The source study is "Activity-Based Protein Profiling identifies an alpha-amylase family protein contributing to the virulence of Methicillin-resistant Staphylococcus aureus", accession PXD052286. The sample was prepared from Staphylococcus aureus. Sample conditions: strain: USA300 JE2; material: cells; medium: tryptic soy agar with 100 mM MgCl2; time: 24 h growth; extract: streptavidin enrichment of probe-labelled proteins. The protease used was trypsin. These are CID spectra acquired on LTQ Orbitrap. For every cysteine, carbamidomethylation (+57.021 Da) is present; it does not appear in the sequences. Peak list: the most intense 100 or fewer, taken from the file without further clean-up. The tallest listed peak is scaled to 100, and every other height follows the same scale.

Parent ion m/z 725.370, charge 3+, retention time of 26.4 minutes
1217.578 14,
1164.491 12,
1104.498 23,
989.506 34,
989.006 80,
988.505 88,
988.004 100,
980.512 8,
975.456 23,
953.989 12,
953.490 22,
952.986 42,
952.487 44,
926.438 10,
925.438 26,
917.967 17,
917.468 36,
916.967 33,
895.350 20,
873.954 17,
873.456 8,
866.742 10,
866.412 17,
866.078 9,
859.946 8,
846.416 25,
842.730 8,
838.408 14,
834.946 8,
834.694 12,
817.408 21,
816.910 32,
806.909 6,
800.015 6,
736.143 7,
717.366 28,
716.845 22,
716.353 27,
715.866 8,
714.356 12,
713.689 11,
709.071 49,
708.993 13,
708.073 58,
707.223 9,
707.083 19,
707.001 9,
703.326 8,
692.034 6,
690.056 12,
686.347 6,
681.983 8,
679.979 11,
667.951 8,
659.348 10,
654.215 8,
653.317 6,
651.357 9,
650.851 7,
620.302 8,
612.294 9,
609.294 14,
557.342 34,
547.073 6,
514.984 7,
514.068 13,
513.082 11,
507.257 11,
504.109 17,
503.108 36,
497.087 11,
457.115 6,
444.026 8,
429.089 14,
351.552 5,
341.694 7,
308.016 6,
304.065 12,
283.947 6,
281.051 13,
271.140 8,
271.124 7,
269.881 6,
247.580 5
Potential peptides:
- AQAASLDSEQM(ox)RPLVVMSPK: tentative, 45%
- AQAASLDSEQMRPLVVM(ox)SPK: tentative, 40%
The doubt is over which residue is modified.
Precursor neutral mass: 2173.088 Da
Interpreted peaks under the best match:
651.357  y11^2
816.910  y14^2
873.456  y15^2
916.967  y16^2
952.487  y17^2
988.004  y18^2
271.140  b3
817.408  y14^2+i
873.954  y15^2+i
917.468  y16^2+i
917.967  y16^2+2i
952.986  y17^2+i
953.490  y17^2+2i
953.989  y17^2+3i
988.505  y18^2+i
989.006  y18^2+2i
989.506  y18^2+3i